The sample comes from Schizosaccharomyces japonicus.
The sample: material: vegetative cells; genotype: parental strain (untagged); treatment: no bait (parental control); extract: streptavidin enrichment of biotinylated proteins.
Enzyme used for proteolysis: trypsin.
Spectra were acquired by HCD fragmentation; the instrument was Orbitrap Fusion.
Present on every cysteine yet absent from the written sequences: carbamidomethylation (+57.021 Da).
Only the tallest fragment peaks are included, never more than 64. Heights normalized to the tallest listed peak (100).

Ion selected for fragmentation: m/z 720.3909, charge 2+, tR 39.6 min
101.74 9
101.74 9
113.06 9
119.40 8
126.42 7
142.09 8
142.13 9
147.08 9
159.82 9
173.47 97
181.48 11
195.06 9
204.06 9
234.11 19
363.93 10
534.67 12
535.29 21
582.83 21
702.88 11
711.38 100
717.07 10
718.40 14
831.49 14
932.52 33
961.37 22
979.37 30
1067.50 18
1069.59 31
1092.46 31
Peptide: EQIHTLSEELLK [highly likely]
Mass error: +0.3 ppm; Intensity explained: 42%; Bonds covered: 5 of 11; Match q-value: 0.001; Protein match: 6-phosphogluconolactonase (pgl1, B6JZ01); Location: 97-108; Taxon: Schizosaccharomyces japonicus; Measured neutral mass: 1438.767 Da; Order not shown by the fragments: E1-I3, S7-E9, L10-K12
Annotated peaks: 711.38 parent-H2O++, 932.52 y8, 1069.59 y9, 535.29 y9++, 582.83 y10-H2O++, 1067.50 b9, 718.40 y6, 831.49 y7